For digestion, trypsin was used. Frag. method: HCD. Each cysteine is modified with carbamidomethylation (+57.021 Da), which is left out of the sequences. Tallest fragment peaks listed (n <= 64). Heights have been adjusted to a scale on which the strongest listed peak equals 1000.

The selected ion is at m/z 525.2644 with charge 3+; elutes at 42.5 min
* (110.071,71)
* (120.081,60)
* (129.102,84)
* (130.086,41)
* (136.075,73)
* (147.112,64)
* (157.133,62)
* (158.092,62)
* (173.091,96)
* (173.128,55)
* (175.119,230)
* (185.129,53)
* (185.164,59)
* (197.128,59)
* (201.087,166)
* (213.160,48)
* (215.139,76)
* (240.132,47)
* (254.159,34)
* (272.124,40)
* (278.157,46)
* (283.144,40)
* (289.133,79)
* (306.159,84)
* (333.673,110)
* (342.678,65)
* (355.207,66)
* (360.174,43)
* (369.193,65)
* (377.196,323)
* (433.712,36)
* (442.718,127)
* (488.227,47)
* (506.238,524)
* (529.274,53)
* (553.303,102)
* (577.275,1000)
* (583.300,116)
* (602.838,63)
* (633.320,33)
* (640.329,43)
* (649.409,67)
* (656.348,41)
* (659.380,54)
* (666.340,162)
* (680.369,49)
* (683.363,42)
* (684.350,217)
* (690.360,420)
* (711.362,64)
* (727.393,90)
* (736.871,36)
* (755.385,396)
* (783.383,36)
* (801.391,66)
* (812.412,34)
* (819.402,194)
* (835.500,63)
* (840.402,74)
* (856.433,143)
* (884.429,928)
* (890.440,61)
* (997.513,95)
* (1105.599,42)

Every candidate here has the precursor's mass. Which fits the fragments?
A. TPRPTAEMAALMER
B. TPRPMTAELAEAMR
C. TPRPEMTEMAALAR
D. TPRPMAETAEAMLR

B
Matched b and y ion counts: 8 for A, 17 for B, 3 for C and 8 for D.

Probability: 99%
Peak labels: y1+ = 175.119, y2+ = 306.159, y3+ = 377.196, y4+ = 506.238, y5+ = 577.275, y6+ = 690.360, y7+ = 819.402, y8+ = 890.440, y13++ = 736.871, b3+ = 355.207, b5+ = 583.300, b6+ = 684.350, b6++ = 342.678, b7+ = 755.385, b8+ = 884.429, b8++ = 442.718, b9+ = 997.513, y1-NH3+ = 158.092, y2-NH3+ = 289.133, y3-NH3+ = 360.174, y4-H2O+ = 488.227, y7-H2O+ = 801.391, b6-H2O+ = 666.340, b6-H2O++ = 333.673, b7-H2O++ = 369.193, b8-H2O++ = 433.712, a7+ = 727.393, a8+ = 856.433, internal LA-CO = 157.133, internal TA = 173.091, internal LA = 185.129, internal AE = 201.087, internal PR = 254.159, internal AEA = 272.124